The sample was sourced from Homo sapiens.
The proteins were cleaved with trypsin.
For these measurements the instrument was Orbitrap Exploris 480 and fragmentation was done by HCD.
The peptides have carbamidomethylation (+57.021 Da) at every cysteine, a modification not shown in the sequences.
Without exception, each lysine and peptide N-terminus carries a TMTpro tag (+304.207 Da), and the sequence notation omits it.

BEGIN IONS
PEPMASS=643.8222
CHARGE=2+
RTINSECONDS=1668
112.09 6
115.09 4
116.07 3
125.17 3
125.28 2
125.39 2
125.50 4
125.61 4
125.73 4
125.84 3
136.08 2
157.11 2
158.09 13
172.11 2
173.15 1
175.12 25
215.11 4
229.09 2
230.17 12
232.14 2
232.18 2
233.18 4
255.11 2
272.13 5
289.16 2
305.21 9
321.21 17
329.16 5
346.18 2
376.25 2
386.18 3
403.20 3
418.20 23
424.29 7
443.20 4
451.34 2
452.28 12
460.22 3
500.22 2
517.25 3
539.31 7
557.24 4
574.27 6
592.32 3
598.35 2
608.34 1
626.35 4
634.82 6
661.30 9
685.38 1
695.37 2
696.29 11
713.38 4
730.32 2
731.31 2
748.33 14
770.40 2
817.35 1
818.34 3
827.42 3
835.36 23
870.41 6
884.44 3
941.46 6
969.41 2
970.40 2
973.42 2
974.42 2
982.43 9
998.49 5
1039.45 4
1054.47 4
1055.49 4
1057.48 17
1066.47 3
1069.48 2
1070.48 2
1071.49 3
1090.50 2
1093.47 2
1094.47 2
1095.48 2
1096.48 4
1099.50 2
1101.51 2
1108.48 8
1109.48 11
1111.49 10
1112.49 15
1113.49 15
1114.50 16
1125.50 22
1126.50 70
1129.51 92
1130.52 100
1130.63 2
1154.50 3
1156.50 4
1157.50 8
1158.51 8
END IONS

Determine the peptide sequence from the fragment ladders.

Precursor m/z 643.8222, charge 2+, neutral mass 1285.630 Da.

y series, C-terminal end first, starting from the mass of water plus a proton (19.018):
y1 175.12: +156.10 = R
y2 232.14: +57.02 = G
y3 289.16: +57.02 = G
y4 346.18: +57.02 = G
y5 403.20: +57.02 = G
y6 460.22: +57.02 = G
y7 517.25: +57.03 = G
y8 574.27: +57.02 = G
y9 661.30: +87.03 = S
y10 748.33: +87.03 = S
y11 835.36: +87.03 = S
Gap from the last y ion to MH+: 451.28 = F with the terminal +304.21

From a start of one proton (1.007), the b ions read from the N-terminal end:
b1 452.28: +451.27 = F with the terminal +304.21
b2 539.31: +87.03 = S
b3 626.35: +87.04 = S
b4 713.38: +87.03 = S
b5 770.40: +57.02 = G
b6 827.42: +57.02 = G
b7 884.44: +57.02 = G
b8 941.46: +57.02 = G
b9 998.49: +57.03 = G
Taking water and the last b ion from MH+ leaves 270.14 = a gap (could be N + R, in either order)

The spectrum matches FSSSGGGGGGGR, whose calculated mass is 1285.634 Da.

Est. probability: 0.99
Ions assigned:
y1: 175.12
y2: 232.14
y3: 289.16
y4: 346.18
y5: 403.20
y6: 460.22
y7: 517.25
y8: 574.27
y9: 661.30
y10: 748.33
y11: 835.36
b1: 452.28
b2: 539.31
b3: 626.35
b4: 713.38
b5: 770.40
b6: 827.42
b7: 884.44
b8: 941.46
b9: 998.49
y1-H2O: 157.11
y1-NH3: 158.09
y2-NH3: 215.11
y3-NH3: 272.13
y4-NH3: 329.16
y5-NH3: 386.18
y6-NH3: 443.20
y7-NH3: 500.22
y8-NH3: 557.24
y10-H2O: 730.32
y10-NH3: 731.31
y11-H2O: 817.35
y11-NH3: 818.34
b3-H2O: 608.34
b4-H2O: 695.37
a1: 424.29
a3: 598.35
a4: 685.38
precursor-H2O^2: 634.82
int GGGG: 229.09
imm R-NH3: 112.09
tag ion: 305.21